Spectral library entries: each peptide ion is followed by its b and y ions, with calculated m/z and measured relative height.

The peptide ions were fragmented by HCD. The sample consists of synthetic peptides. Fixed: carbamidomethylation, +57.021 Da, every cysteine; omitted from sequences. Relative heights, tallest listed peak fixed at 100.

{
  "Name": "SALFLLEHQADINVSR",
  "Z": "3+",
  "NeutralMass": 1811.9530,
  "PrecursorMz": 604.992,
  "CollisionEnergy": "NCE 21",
  "MZ": [159.076, 175.119, 238.135, 262.151, 272.160, 294.677, 352.190, 361.219, 387.709, 419.229, 451.738, 456.253, 475.262, 520.268, 532.313, 555.801, 584.789, 588.346, 613.314, 641.331, 645.397, 669.856, 697.873, 703.373, 726.878, 771.407, 774.410, 776.412, 819.928, 827.949, 863.468, 902.469, 911.499, 1039.528, 1039.557, 1110.594, 1225.621],
  "intensity": [19, 1, 1, 2, 25, 2, 1, 3, 1, 11, 1, 1, 9, 11, 7, 5, 17, 6, 6, 42, 3, 2, 70, 9, 1, 100, 4, 1, 1, 59, 2, 2, 1, 1, 1, 1, 3],
  "ion": ["b2", "y1", "y4++", "y2", "b3", "y5++", "y6++", "y3", "y7++", "b4", "y8++", "b8++", "y4", "y9++", "b5", "b10++", "y10++", "y5", "b11++", "y11++", "b6", "b12++", "y12++", "y6", "b13++", "y13++", "y7", "b14++", "b15++", "y14++", "y15++", "y8", "b8", "y9", "b9", "b10", "b11"]
}

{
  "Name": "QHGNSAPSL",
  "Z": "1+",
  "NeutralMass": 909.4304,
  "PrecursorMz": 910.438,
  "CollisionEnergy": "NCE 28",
  "MZ": [266.125, 316.187, 595.258, 782.379],
  "intensity": [21, 50, 100, 17],
  "ion": ["b2", "y3", "b6", "y8"]
}

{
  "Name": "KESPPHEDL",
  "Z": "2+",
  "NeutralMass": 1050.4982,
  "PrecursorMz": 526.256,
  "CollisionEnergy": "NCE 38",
  "MZ": [132.102, 247.129, 258.145, 270.145, 338.674, 345.177, 354.172, 376.171, 403.196, 442.230, 460.709, 513.230, 539.282, 610.283, 676.341, 707.336, 794.368, 805.384, 920.411, 923.411],
  "intensity": [13, 10, 12, 1, 19, 8, 1, 2, 7, 9, 11, 33, 17, 42, 10, 100, 22, 1, 1, 5],
  "ion": ["y1", "y2", "b2", "b5++", "b6++", "b3", "y6++", "y3", "b7++", "b4", "b8++", "y4", "b5", "y5", "b6", "y6", "y7", "b7", "b8", "y8"]
}

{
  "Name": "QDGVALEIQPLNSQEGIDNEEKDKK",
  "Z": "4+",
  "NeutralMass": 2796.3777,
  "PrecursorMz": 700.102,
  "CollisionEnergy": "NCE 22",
  "MZ": [147.113, 244.093, 275.208, 400.183, 471.220, 584.304, 588.299, 615.306, 652.820, 657.992, 713.346, 716.849, 760.365, 776.396, 776.415, 800.075, 817.387, 826.430, 873.929, 922.455, 954.489, 986.485, 1043.027],
  "intensity": [1, 1, 3, 2, 3, 7, 1, 29, 1, 4, 38, 1, 3, 2, 2, 2, 8, 8, 2, 100, 5, 8, 2],
  "ion": ["y1", "b2", "y2", "b4", "b5", "b6", "y10++", "y16+++", "y11++", "y17+++", "b7", "y12++", "y13++", "y20+++", "y6", "y21+++", "y14++", "b8", "y15++", "y16++", "b9", "y17++", "y18++"]
}

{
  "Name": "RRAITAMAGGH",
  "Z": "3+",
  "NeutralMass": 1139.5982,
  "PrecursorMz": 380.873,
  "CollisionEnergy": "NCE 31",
  "MZ": [156.077, 157.108, 171.082, 192.627, 213.098, 236.602, 249.169, 270.120, 299.693, 335.211, 341.157, 384.247, 400.732, 436.250, 464.761, 472.197, 493.272, 497.331, 543.234, 598.378, 644.282, 669.415, 757.366, 800.456],
  "intensity": [100, 5, 1, 3, 16, 1, 2, 11, 4, 13, 18, 1, 28, 20, 52, 10, 73, 1, 5, 1, 2, 4, 1, 2],
  "ion": ["y1", "b2++", "y4++", "b3++", "y2", "y5++", "b4++", "y3", "b5++", "b6++", "y4", "b3", "b7++", "b8++", "b9++", "y5", "b10++", "b4", "y6", "b5", "y7", "b6", "y8", "b7"]
}

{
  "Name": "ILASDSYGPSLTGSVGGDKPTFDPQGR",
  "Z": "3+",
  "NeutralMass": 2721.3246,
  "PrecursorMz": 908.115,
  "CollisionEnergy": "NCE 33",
  "MZ": [175.119, 227.175, 232.140, 298.213, 360.199, 385.245, 457.252, 523.275, 572.279, 609.299, 637.810, 719.347, 730.860, 759.371, 809.895, 820.395, 866.437, 909.953, 917.448, 958.479, 986.990, 1045.542, 1068.521, 1104.557, 1112.037, 1160.569, 1169.551, 1217.591, 1248.585, 1274.612, 1274.614, 1373.681, 1460.713, 1517.734, 1618.782],
  "intensity": [8, 27, 3, 4, 1, 1, 100, 1, 5, 2, 2, 2, 1, 4, 5, 2, 3, 2, 26, 9, 9, 15, 2, 2, 2, 4, 1, 3, 2, 14, 14, 4, 4, 8, 7],
  "ion": ["y1", "b2", "y2", "b3", "y3", "b4", "y4", "y9++", "y5", "y11++", "y12++", "y6", "y14++", "y15++", "y16++", "y7", "y17++", "y18++", "y8", "y19++", "y20++", "y9", "y21++", "b11", "y22++", "y10", "y23++", "y11", "y25++", "y12", "b26++", "y13", "y14", "y15", "y16"]
}

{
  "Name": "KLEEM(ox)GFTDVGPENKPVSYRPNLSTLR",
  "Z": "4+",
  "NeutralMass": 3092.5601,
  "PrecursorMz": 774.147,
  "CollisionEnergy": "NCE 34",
  "MZ": [175.119, 242.186, 371.229, 468.265, 476.283, 500.271, 534.239, 548.978, 560.317, 603.833, 624.343, 643.350, 647.307, 653.367, 676.373, 701.894, 703.410, 704.328, 714.715, 765.941, 800.462, 822.963, 851.397, 865.439, 887.484, 902.446, 936.010, 951.468, 952.444, 964.521, 1014.055, 1067.471, 1069.509, 1071.569, 1122.093, 1166.540, 1223.561],
  "intensity": [12, 2, 3, 1, 1, 3, 1, 2, 1, 5, 12, 14, 3, 5, 9, 100, 4, 4, 2, 11, 7, 20, 4, 2, 8, 1, 21, 2, 3, 34, 6, 12, 2, 5, 4, 3, 4],
  "ion": ["y1", "b2", "b3", "y12+++", "y4", "b4", "b9++", "y14+++", "y9++", "y10++", "y16+++", "y17+++", "b5", "y11++", "y18+++", "y12++", "y6", "b6", "y19+++", "y13++", "y7", "y14++", "b7", "y23+++", "y15++", "b24+++", "y16++", "y25+++", "b8", "y17++", "y18++", "b9", "b19++", "y19++", "y20++", "b10", "b11"]
}

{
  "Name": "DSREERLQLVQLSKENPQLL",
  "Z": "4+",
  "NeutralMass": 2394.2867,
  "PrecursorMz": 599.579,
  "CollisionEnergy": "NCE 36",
  "MZ": [132.102, 203.066, 245.186, 338.837, 452.241, 488.210, 507.752, 561.644, 564.294, 585.330, 604.659, 613.828, 642.673, 675.024, 677.857, 713.383, 717.710, 734.399, 755.405, 777.915, 841.963, 906.484, 963.506],
  "intensity": [100, 4, 59, 3, 4, 4, 34, 5, 75, 6, 19, 71, 90, 31, 61, 9, 66, 42, 22, 36, 13, 14, 23],
  "ion": ["y1", "b2", "y2", "b8+++", "b11+++", "b4", "b8++", "b14+++", "b9++", "y10++", "b15+++", "b10++", "b16+++", "b17+++", "b11++", "y6", "b18+++", "b12++", "b19+++", "b13++", "b14++", "b15++", "b16++"]
}

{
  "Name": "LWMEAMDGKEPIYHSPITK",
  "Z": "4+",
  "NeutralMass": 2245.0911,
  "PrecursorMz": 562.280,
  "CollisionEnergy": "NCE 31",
  "MZ": [147.113, 248.160, 300.171, 341.698, 458.297, 528.298, 539.276, 545.329, 562.956, 605.970, 649.650, 682.388, 685.377, 711.676, 742.891, 808.411, 843.930, 845.452, 908.451, 973.971, 1055.588],
  "intensity": [58, 30, 100, 16, 42, 38, 14, 45, 68, 13, 82, 62, 31, 10, 52, 53, 97, 52, 68, 15, 70],
  "ion": ["y1", "y2", "b2", "y6++", "y4", "y9++", "y14+++", "y5", "y15+++", "y16+++", "y17+++", "y6", "y12++", "y18+++", "y13++", "y14++", "y15++", "y7", "y16++", "y17++", "y9"]
}

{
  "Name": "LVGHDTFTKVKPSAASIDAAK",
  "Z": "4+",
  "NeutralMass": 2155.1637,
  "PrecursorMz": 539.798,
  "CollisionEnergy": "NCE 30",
  "MZ": [147.113, 213.160, 218.150, 289.187, 404.214, 465.748, 517.298, 522.267, 529.796, 545.642, 604.330, 623.315, 623.335, 629.671, 648.678, 675.367, 681.701, 693.901, 746.404, 817.959, 820.444, 833.436, 875.473, 930.489],
  "intensity": [11, 12, 4, 11, 11, 15, 8, 7, 5, 8, 14, 8, 8, 10, 100, 9, 28, 7, 3, 3, 7, 4, 11, 16],
  "ion": ["y1", "b2", "y2", "y3", "y4", "y10++", "y5", "b5", "y11++", "y16+++", "y6", "b6", "b18+++", "y18+++", "y19+++", "y7", "y20+++", "y14++", "y8", "y16++", "b16++", "y9", "y17++", "y10"]
}

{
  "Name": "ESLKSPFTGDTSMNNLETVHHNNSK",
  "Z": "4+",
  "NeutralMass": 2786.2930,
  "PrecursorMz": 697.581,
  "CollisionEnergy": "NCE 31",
  "MZ": [147.113, 217.082, 368.678, 462.231, 545.293, 582.283, 589.799, 599.290, 646.821, 703.842, 736.349, 769.362, 789.414, 812.878, 835.417, 863.402, 920.916, 926.425, 936.465, 947.483, 999.950, 1062.510, 1065.507, 1073.484, 1178.591],
  "intensity": [76, 24, 14, 33, 16, 16, 22, 77, 38, 80, 69, 78, 31, 100, 34, 58, 33, 15, 61, 19, 14, 18, 40, 20, 17],
  "ion": ["y1", "b2", "y6++", "y4", "b5", "b11++", "y10++", "y5", "y11++", "y12++", "y6", "y13++", "b7", "y14++", "y7", "y15++", "y16++", "b17++", "y8", "b9", "y18++", "b10", "y9", "y19++", "y10"]
}

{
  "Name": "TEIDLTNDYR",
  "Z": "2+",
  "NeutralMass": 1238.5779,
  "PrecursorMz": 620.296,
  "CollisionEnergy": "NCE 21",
  "MZ": [175.119, 231.098, 338.182, 344.182, 391.196, 453.209, 459.209, 505.251, 567.252, 569.772, 572.293, 668.300, 673.340, 781.384, 896.411, 902.410, 1009.495],
  "intensity": [4, 100, 14, 21, 2, 3, 19, 31, 17, 4, 13, 51, 5, 23, 64, 6, 83],
  "ion": ["y1", "b2", "y2", "b3", "y6++", "y3", "b4", "y8++", "y4", "y9++", "b5", "y5", "b6", "y6", "y7", "b8", "y8"]
}

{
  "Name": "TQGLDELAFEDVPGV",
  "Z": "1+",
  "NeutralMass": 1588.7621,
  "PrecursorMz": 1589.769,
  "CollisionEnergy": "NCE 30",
  "MZ": [272.160, 515.246, 644.289, 757.373, 828.410, 1219.548],
  "intensity": [84, 96, 82, 97, 88, 100],
  "ion": ["y3", "b5", "b6", "b7", "b8", "b11"]
}